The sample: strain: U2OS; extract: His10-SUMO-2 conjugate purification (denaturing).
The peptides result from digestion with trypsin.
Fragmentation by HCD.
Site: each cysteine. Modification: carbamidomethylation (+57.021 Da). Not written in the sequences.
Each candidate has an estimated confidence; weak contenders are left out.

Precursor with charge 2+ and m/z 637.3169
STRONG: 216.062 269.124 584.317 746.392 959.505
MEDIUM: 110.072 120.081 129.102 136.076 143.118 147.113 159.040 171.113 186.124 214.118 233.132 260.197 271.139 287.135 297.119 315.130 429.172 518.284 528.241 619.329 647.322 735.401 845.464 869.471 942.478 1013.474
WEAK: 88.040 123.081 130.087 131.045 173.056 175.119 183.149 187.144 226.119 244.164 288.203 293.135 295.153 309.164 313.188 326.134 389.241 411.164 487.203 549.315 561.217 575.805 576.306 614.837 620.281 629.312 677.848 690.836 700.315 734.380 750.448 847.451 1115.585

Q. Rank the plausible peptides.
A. [Carbamyl]-DGVNVVEEEIK
Estimated probability: 0.99
Not ruled out: none close

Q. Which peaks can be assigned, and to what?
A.
88.040 → imm. D
129.102 → y1-H2O
130.087 → y1-NH3
131.045 → a1
147.113 → y1
159.040 → b1
186.124 → VN-CO internal
214.118 → VN internal
216.062 → b2
260.197 → y2
271.139 → GVN internal
287.135 → a3
297.119 → b3-H2O
313.188 → VNV internal
315.130 → b3
389.241 → y3
411.164 → b4-H2O
429.172 → b4
487.203 → VEEE internal
518.284 → y4
528.241 → b5
629.312 → y5-H2O
647.322 → y5
746.392 → y6
845.464 → y7
942.478 → y8-NH3
959.505 → y8
1115.585 → y10

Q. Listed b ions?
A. b1, b2, b3, b4 and b5.

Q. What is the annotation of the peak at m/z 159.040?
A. Peak m/z 159.040 -> b1: the first residue (D), charge 1+.

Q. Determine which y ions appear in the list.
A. y1, y2, y3, y4, y5, y6, y7, y8 and y10.

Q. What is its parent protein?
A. BMP-2-inducible protein kinase (BMP2K, Q9NSY1), residues 212 to 222.